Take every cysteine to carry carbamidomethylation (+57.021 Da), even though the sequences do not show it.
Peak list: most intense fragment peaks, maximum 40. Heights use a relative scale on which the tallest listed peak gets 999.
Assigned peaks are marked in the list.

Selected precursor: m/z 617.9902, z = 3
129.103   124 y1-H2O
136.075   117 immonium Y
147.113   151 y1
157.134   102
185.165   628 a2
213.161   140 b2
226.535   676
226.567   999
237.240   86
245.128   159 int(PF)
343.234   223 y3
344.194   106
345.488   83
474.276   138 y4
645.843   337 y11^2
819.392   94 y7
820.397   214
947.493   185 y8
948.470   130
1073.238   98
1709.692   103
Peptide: VLAYDPFVKETDMPVK
Conf.: probable, 90%
Formula: C86H134N18O25S | Calculated monoisotopic mass: 1850.9488 Da | Error: -0.0 ppm | From protein: D-3-phosphoglycerate dehydrogenase (SAMN02745226_00813, A0A1M7SE84) | Order not shown by the fragments: V1-L2, A3-D5, P6-V8, E10-D12, P14-V15

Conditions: Species sampled: Fervidobacterium gondwanense DSM 13020. Sample details: strain: DSM 13020; genome: CP126501. Proteolysis was carried out with trypsin. The measurements were made on Orbitrap Exploris 480.